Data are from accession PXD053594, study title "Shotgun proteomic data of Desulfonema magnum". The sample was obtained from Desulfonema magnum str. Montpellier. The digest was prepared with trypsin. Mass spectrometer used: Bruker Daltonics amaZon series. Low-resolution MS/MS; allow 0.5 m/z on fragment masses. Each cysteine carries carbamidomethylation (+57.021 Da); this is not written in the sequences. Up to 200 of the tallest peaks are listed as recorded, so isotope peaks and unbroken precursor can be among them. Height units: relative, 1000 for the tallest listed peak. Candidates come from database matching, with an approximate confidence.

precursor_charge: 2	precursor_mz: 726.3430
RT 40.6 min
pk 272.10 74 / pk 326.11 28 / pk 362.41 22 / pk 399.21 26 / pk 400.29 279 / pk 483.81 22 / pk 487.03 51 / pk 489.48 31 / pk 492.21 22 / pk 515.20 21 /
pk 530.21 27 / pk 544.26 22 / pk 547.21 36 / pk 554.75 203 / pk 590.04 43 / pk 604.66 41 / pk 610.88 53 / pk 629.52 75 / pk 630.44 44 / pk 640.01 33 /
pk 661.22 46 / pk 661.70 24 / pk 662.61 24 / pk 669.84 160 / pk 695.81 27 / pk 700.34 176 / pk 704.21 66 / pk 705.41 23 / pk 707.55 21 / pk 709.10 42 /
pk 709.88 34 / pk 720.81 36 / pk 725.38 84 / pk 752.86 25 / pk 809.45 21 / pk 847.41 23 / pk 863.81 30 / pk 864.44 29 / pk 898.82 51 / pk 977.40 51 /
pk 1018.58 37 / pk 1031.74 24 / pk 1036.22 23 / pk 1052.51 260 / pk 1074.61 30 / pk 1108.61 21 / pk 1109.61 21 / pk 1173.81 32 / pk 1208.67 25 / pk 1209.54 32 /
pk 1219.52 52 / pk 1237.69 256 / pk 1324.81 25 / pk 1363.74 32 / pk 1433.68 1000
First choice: ITEMNYANDRPK
Match confidence: very high, 99%
Elemental formula: C61H98N18O21S | Precursor error: -11.0 ppm | Share of listed intensity explained: 41% | Backbone bonds with an ion: 9 of 11 | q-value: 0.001 | Protein: Pyruvate carboxylase subunit B, PycB-like (dnm_059070, A0A975GQF6) | Taxon: Desulfonema magnum | Residues whose order the peaks leave open: N5-Y6, P11-K12
Ions assigned: 326.11: b3-H2O, 400.29: y3, 489.48: y8(2+), 515.20: y4, 554.75: y9(2+), 629.52: y5, 669.84: y11(2+), 700.34: y6, 977.40: y8, 1052.51: b9, 1108.61: y9, 1208.67: b10, 1219.52: y10-H2O, 1237.69: y10